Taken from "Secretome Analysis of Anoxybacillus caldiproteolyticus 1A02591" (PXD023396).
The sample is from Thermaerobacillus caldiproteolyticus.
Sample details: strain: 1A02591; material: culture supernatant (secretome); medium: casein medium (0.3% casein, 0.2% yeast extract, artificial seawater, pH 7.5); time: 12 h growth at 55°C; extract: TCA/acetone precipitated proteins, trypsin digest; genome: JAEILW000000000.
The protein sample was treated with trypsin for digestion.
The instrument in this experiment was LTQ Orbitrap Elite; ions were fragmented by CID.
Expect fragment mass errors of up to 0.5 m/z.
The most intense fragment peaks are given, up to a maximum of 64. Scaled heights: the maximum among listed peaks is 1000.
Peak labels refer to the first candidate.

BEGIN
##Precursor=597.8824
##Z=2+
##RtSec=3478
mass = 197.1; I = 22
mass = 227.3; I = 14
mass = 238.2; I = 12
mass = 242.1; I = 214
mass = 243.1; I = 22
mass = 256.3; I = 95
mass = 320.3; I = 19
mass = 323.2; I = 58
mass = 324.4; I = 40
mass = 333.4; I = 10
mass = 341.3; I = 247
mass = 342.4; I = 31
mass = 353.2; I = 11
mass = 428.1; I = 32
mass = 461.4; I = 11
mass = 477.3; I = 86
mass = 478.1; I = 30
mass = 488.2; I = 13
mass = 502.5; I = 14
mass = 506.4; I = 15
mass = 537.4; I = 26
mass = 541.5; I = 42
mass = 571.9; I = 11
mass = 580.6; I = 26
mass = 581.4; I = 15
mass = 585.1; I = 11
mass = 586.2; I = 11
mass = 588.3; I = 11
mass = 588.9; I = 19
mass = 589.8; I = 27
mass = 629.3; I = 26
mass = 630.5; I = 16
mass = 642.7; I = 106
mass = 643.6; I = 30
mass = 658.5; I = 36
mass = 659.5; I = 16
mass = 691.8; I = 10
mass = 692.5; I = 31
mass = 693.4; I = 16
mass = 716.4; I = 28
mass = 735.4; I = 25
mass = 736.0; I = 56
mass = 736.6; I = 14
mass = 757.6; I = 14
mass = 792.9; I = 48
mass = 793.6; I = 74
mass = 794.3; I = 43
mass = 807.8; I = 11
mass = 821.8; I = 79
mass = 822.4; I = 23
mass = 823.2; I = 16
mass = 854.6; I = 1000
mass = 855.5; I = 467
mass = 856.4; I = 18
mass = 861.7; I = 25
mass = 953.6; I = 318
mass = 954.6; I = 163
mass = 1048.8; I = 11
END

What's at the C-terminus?
The residue is lysine (K).

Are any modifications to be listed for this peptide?
No reportable modification.

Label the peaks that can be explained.
854.6 [y8], 855.5 [y8 M+1], 953.6 [y9], 341.3 [b3], 242.1 [b2], 954.6 [y9 M+1], 477.3 [y9++], 323.2 [b3-H2O], 541.5 [y10++], 658.5 [y6], 537.4 [b5], 659.5 [y6 M+1]

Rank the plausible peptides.
IKVPVGVNQIK
How sure: 99%

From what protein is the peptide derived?
Fumarate hydratase class I (HNR31_003302, A0A7V9Z9D6), residues 72 to 82.

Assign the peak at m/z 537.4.
The peak at m/z 537.4 is the ion b5, which here means the first 5 residues (IKVPV), charge 1+.